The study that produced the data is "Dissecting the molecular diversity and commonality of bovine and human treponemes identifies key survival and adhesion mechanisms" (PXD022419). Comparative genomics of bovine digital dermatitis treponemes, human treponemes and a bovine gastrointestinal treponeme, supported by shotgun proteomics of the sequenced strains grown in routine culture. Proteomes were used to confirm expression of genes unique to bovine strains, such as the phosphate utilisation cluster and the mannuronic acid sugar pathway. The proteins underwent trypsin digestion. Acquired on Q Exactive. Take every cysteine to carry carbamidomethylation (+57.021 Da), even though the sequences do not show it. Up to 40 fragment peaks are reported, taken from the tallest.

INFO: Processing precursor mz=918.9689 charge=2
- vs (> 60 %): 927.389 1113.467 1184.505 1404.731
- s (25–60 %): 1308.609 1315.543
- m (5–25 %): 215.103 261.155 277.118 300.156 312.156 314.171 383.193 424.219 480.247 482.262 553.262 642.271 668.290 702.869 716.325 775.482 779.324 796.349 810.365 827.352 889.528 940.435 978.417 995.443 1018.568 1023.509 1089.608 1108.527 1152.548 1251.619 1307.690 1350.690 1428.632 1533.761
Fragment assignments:
775.482,y7
889.528,y8 +N
1018.568,y9 +E
1089.608,y10 +A
1307.690,y12 +SM
1404.731,y13 +P
702.869,y13²⁺
1533.761,y14 +E
Sequence: GVFEPSMAENGLIFLGR (prob. 90%)
Modified residues: none
Theoretical neutral mass: 1835.9240 Da
Error: -0.4 ppm
Share of listed intensity explained: 22%
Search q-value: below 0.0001
Residues the ladder does not order: G1-F3, S6-M7, G11-R17